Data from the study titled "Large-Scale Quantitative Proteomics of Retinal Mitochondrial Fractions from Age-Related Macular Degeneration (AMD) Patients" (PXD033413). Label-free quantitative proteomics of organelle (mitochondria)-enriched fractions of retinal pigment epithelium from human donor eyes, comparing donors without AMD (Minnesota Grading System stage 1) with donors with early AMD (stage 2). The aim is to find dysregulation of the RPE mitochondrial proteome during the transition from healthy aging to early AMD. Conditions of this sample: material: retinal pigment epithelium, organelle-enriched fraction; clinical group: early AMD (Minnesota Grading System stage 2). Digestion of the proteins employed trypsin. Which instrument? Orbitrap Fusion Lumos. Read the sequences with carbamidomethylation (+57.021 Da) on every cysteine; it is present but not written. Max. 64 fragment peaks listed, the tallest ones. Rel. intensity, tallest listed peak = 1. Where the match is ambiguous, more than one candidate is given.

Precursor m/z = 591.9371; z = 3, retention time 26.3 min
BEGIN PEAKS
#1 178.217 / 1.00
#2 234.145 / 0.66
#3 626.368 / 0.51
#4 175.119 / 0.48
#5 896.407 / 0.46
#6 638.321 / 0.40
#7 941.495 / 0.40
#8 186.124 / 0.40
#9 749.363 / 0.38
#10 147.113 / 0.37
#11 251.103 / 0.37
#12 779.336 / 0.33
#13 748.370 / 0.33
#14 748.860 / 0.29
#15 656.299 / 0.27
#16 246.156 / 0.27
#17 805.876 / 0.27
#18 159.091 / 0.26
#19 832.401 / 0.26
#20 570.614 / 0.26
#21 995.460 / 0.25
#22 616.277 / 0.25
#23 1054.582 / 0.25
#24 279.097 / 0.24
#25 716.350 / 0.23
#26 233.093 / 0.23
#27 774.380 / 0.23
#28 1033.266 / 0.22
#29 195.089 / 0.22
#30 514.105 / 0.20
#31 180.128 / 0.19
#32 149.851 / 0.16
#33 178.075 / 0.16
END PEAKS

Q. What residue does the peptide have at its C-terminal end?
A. Lysine, i.e. K.

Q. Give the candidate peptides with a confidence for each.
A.
* YDGKWEVEEM(+15.99)KESK | 99%

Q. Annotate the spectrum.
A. 147.113 is y1, 234.145 is y2, 638.321 is y5, 896.407 is y7, 995.460 is y8, 748.370 is y12++, 805.876 is y13++, 279.097 is b2, 779.336 is b6, 749.363 is y6-H2O, 832.401 is y7-CH4SO, 251.103 is a2, 159.091 is imm(W)

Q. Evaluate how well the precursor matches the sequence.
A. The error is -1.8 ppm relative to the theoretical m/z of 591.9382.